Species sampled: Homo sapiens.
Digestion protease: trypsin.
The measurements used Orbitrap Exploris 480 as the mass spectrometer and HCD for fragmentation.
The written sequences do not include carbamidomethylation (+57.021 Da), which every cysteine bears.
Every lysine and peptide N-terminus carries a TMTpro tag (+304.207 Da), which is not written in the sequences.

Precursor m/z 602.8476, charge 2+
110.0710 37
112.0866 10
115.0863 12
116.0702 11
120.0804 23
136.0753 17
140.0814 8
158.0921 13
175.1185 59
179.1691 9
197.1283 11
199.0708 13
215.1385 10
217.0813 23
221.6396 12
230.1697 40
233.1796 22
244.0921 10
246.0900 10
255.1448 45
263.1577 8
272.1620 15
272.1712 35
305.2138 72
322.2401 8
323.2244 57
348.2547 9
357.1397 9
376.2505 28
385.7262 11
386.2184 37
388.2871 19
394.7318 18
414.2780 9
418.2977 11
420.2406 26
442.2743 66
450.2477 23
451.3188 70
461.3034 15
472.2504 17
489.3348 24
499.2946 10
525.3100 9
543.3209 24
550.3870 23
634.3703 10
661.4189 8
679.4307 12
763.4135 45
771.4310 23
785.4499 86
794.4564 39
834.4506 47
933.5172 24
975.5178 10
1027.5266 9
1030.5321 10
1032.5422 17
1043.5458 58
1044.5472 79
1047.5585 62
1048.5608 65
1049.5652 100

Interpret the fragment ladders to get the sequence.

A precursor at m/z 602.8476 with charge 2+ means a neutral mass of 1203.681 Da.

Series: y; read from: C-terminus; start: water plus a proton (19.018):
y1 175.1185: +156.1007 = R
y2 272.1712: +97.0527 = P
y4 442.2743: +170.1031 = possibly A + V, or G + L/I (order not shown)
y(n) 785.4499: +343.1756 = an unread stretch
From the last y ion to the intact peptide (MH+): 419.24 = D with the terminal +304.21

b ions read from the N-terminal end; the starting point is a proton (1.007):
b1 420.2406: +419.2333 = D with the terminal +304.21
b3 634.3703: +214.1297 = possibly L/I + T (order not shown)
b4 763.4135: +129.0432 = E
b5 834.4506: +71.0371 = A
b6 933.5172: +99.0666 = V
Gap from the last b ion to MH+ - H2O: 253.16 = possibly P + R (order not shown)

These singly charged ions give only part of the sequence: D[gap 214.1297]EAVPR.

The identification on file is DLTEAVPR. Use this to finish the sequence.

214.1297 = LT (calculated 214.132)
Peptide mass: 1203.678 Da (calculated).

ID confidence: 99%
Peak annotations:
ion	m/z
immonium R-NH3	112.0866
y1-NH3	158.0921
y1	175.1185
y4(2+)	221.6396
y2-NH3	255.1448
y2	272.1712
cleaved tag	305.2138
b1	420.2406
y4	442.2743
b3	634.3703
b4	763.4135
y7	785.4499
b5	834.4506
b6	933.5172